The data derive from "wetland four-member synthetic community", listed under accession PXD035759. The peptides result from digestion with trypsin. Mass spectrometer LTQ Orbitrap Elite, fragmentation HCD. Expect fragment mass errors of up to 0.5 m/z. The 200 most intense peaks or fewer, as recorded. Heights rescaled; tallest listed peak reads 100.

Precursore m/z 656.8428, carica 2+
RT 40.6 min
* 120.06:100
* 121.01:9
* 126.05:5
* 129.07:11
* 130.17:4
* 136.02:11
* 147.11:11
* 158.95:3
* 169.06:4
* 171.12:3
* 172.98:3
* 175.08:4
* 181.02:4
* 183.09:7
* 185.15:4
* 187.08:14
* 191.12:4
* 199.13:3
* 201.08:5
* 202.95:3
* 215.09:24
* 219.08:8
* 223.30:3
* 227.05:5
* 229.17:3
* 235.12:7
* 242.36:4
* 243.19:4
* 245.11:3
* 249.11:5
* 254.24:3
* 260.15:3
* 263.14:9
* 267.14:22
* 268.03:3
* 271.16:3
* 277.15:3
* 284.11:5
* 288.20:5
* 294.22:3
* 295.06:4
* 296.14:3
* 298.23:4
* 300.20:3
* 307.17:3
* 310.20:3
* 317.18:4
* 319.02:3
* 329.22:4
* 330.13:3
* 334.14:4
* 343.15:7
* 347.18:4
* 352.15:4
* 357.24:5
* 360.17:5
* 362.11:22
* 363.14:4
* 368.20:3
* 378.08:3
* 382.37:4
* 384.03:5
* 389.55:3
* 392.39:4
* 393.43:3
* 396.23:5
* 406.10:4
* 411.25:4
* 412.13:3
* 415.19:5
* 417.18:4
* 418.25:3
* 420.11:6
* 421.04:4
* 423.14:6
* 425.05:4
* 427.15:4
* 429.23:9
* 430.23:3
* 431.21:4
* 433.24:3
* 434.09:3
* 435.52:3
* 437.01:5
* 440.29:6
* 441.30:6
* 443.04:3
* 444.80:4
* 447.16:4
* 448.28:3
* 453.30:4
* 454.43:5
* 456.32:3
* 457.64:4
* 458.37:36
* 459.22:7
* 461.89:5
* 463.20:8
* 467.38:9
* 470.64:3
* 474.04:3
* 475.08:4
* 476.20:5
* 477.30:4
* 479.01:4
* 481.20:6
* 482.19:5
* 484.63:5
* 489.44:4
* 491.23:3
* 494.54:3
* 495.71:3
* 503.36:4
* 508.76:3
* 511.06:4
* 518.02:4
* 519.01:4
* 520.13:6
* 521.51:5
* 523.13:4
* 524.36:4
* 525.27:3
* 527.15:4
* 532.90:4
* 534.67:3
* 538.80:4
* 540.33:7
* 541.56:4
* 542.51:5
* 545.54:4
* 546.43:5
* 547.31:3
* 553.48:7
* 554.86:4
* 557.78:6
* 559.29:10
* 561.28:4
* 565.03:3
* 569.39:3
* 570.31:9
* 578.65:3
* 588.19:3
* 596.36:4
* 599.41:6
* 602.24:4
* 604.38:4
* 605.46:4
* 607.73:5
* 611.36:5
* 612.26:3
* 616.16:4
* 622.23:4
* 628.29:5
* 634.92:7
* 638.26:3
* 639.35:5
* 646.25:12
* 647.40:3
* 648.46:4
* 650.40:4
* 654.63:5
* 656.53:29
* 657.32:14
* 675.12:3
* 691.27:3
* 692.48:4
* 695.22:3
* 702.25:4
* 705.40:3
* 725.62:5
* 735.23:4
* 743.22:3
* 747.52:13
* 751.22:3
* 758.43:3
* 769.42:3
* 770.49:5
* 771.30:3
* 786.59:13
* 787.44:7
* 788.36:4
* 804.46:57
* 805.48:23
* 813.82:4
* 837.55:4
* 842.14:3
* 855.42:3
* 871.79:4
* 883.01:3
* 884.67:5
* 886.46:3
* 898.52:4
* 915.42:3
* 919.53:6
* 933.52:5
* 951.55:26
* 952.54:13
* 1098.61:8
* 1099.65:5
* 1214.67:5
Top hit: VN[+0.9840]FFGTSTPTIK (prob. 0.98)
Theoretical neutral mass: 1311.6711 Da
Precursor mass error: -0.0 ppm
Share of listed intensity explained: 34%
Bonds covered: 9 of 11
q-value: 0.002
Source protein: cellulase (Ccel_2017, B8I3M0)
Location: 229-240
Residues whose order the peaks leave open: V1-N2, P9-T10
Annotation:
120.06  F immonium
129.07  y1-H2O
147.11  y1
187.08  a2
215.09  b2
260.15  y2
362.11  b3
363.14  b3 isotope
458.37  y4
459.22  y4 isotope
467.38  y9-H2O++
491.23  b4-H2O
559.29  y5
646.25  y6
647.40  y6 isotope
747.52  y7
786.59  y8-H2O
804.46  y8
805.48  y8 isotope
855.42  b8
951.55  y9
1098.61  y10
1099.65  y10 isotope